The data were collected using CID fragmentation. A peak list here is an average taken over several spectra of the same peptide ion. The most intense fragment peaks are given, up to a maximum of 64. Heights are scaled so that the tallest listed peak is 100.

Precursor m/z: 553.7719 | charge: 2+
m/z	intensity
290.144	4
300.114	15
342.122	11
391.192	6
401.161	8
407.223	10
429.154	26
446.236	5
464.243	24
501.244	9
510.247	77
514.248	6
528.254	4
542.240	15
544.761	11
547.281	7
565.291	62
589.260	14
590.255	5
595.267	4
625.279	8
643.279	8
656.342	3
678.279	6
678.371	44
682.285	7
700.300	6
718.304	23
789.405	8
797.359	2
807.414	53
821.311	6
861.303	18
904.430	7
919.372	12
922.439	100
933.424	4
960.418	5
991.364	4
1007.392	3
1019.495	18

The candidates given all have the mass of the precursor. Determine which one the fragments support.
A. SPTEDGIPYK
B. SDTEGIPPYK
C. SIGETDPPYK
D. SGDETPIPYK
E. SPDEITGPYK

E. Counting the matched b and y ions gives 7 for A, 6 for B, 6 for C, 6 for D and 15 for E.

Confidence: almost certain, 99%
Fragment ions:
300.11	b3
342.12	int PDE
401.16	a4
407.22	y3
429.15	b4
446.24	y4-H2O
464.24	y4
501.24	y9-H2O++
510.25	y9++
514.25	a5
542.24	b5
544.76	p-H2O++
547.28	y5-H2O
565.29	y5
625.28	b6-H2O
643.28	b6
678.37	y6
682.29	b7-H2O
700.30	b7
789.41	y7-H2O
797.36	b8
807.41	y7
904.43	y8-H2O
922.44	y8
960.42	b9
1019.50	y9